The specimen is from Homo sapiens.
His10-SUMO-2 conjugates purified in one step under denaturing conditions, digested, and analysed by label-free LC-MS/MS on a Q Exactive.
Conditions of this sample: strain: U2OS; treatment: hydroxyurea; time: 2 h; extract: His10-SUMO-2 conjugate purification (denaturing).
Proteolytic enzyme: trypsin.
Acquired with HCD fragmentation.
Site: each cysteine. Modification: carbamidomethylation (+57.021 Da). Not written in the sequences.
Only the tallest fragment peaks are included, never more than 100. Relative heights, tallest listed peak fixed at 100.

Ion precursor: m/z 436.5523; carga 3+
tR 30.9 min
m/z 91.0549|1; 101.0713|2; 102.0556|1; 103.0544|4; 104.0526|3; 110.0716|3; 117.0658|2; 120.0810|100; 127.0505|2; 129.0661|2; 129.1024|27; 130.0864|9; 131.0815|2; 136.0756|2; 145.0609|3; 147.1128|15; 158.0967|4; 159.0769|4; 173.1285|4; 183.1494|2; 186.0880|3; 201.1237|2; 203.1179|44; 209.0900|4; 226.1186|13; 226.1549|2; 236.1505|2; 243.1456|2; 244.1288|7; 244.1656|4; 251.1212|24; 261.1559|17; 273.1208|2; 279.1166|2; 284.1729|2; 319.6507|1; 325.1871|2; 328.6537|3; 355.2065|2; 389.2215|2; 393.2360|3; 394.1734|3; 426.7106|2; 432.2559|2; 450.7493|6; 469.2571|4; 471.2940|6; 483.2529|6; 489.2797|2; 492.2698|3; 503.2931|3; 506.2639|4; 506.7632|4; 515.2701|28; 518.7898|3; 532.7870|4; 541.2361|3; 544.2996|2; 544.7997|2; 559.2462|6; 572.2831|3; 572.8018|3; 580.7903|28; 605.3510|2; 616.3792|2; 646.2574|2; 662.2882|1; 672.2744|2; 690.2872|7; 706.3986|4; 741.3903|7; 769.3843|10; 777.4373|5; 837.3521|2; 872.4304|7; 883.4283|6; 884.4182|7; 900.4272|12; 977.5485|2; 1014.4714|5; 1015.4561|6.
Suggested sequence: FMEDRGTPINK
Probability correct: 99%
Other contenders: none in contention
Molecular formula: C56H90N16O18S
Matched intensity: 55%
Backbone bonds with an ion: 7 of 10
Neutral mass: 1306.635 Da
Order not shown by the fragments: R5-T7, P8-I9
Ion assignments: immonium F = 120.0810, y9 2+ = 515.2701, y10 2+ = 580.7903, y1-H2O = 129.1024, a2 = 251.1212, y2 = 261.1559, y1 = 147.1128, y1-NH3 = 130.0864, y2-NH3 = 244.1288, y4 = 471.2940, y8 2+ = 450.7493, y9-H2O 2+ isotope = 506.7632, GT internal = 159.0769, y9-H2O 2+ = 506.2639, immonium M = 104.0526, y7 2+ = 393.2360, y10-NH3 2+ = 572.2831, y2 2+ = 131.0815, y4 2+ = 236.1505, PIN internal = 325.1871, b7 = 837.3521, y2-H2O = 243.1456, b2 = 279.1166, immonium E = 102.0556